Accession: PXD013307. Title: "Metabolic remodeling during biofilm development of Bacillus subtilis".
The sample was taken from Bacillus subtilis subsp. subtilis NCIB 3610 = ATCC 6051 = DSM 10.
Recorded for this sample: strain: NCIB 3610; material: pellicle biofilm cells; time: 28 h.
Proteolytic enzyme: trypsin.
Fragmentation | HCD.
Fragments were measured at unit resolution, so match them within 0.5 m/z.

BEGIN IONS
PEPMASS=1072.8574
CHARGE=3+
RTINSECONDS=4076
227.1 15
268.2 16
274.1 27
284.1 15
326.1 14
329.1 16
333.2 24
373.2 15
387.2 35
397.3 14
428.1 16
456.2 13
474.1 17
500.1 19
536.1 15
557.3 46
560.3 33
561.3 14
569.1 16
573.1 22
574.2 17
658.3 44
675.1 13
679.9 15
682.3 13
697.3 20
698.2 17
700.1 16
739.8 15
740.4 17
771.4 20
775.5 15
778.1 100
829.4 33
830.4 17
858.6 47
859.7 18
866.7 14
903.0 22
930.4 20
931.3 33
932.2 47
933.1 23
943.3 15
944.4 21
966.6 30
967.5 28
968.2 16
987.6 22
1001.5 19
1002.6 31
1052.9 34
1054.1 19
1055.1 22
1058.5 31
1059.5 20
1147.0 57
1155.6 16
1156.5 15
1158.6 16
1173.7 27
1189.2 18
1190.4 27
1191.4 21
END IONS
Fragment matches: y2 = 274.1, a3 = 329.1, y3 = 387.2, y4 = 500.1, y5 = 557.3, b5-H2O = 569.1, y6 = 658.3, b6-H2O = 682.3, b6 = 700.1, y7 or b7 = 771.4, y8 = 858.6, y8 isotope = 859.7, b9 = 943.3, y9 = 987.6, y10 = 1058.5, y10 isotope = 1059.5, y11-H2O = 1155.6, y11 = 1173.7
Putative peptide: IENETIADGFYAC[Carbamidomethyl]PAVYEDAESITGLLVR (90%)
PTMs: carbamidomethylation on C13
Formula: C142H218N34O49S
Calculated monoisotopic mass: 3215.5333 Da
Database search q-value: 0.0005
Order not fixed by the main ion series: I1-I6, A7-G9, F10-E18, S22-I23, V28-R29